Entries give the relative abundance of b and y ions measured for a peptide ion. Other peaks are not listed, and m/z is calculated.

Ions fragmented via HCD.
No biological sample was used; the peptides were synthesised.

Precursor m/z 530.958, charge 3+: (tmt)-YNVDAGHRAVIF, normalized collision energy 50
166.086 / 29 y1
279.170 / 2 y2
393.234 / 65 b1
493.748 / 2 b7^2+
507.276 / 100 b2
571.799 / 9 b8^2+
605.377 / 2 y5
606.345 / 13 b3
721.372 / 32 b4
742.436 / 1 y6
792.409 / 5 b5
799.457 / 1 y7
849.430 / 11 b6
870.494 / 2 y8
986.489 / 5 b7

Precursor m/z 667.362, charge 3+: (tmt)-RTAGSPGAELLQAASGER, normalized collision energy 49
175.119 / 100 y1
244.163 / 6 b2^2+
279.682 / 3 b3^2+
304.162 / 6 y2
308.192 / 7 b4^2+
351.708 / 19 b5^2+
361.183 / 14 y3
386.271 / 18 b1
400.235 / 16 b6^2+
428.746 / 78 b7^2+
448.215 / 19 y4
464.264 / 34 b8^2+
487.319 / 7 b2
519.252 / 27 y5
528.785 / 41 b9^2+
558.356 / 4 b3
585.327 / 7 b10^2+
590.289 / 39 y6
615.378 / 11 b4
702.410 / 22 b5
718.348 / 21 y7
799.462 / 8 b6
831.432 / 21 y8
856.484 / 39 b7
927.521 / 19 b8
944.516 / 7 y9
1056.564 / 40 b9

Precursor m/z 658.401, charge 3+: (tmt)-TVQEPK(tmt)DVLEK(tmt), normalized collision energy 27
331.218 / 9 b1
376.276 / 14 y1
430.286 / 8 b2
505.318 / 6 y2
558.345 / 5 b3
571.353 / 11 b6^2+
618.402 / 13 y3
628.866 / 74 b7^2+
643.908 / 100 y7^2+
678.400 / 21 b8^2+
687.387 / 44 b4
708.429 / 8 y8^2+
717.471 / 30 y4
734.942 / 9 b9^2+
772.458 / 12 y9^2+
799.464 / 10 b10^2+
821.993 / 7 y10^2+
832.498 / 4 y5

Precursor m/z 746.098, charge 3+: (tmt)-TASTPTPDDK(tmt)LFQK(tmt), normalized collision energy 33
331.218 / 14 b1
376.276 / 61 y1
402.255 / 14 b2
489.287 / 8 b3
504.334 / 17 y2
561.376 / 100 y5^2+
590.335 / 31 b4
618.889 / 72 y6^2+
651.403 / 25 y3
724.929 / 22 y8^2+
736.904 / 42 b10^2+
788.435 / 11 b6
823.980 / 42 y10^2+
866.980 / 14 b12^2+
874.503 / 8 y11^2+
953.538 / 14 y13^2+
1000.515 / 17 b8

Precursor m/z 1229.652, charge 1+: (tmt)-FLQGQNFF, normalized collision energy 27
377.239 / 42 b1
490.323 / 63 b2
618.381 / 100 b3
675.403 / 30 b4
740.336 / 9 y6
803.461 / 76 b5
853.420 / 18 y7
917.504 / 89 b6
1064.573 / 96 b7

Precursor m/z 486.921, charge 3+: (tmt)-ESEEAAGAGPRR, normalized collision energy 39
175.119 / 54 y1
214.640 / 6 y3^2+
243.151 / 10 y4^2+
278.669 / 10 y5^2+
307.180 / 17 y6^2+
331.220 / 7 y2
342.699 / 15 y7^2+
359.213 / 17 b1
378.217 / 55 y8^2+
428.273 / 4 y3
442.738 / 23 y9^2+
446.245 / 16 b2
485.294 / 13 y4
507.260 / 4 y10^2+
550.776 / 34 y11^2+
556.331 / 6 y5
575.287 / 63 b3
613.353 / 20 y6
642.823 / 27 b11^2+
684.390 / 9 y7
704.330 / 100 b4
755.427 / 5 y8
775.367 / 52 b5
846.404 / 9 b6
903.426 / 13 b7
974.463 / 3 b8
1100.544 / 2 y11

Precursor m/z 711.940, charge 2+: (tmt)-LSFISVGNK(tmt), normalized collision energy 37
343.254 / 73 b1
376.276 / 39 y1
430.286 / 68 b2
490.319 / 21 y2
547.340 / 100 y3
577.355 / 83 b3
646.409 / 36 y4
690.439 / 61 b4
733.441 / 96 y5
777.471 / 57 b5
846.525 / 36 y6
876.539 / 19 b6
933.561 / 12 b7
993.593 / 19 y7
1047.604 / 11 b8
1080.625 / 47 y8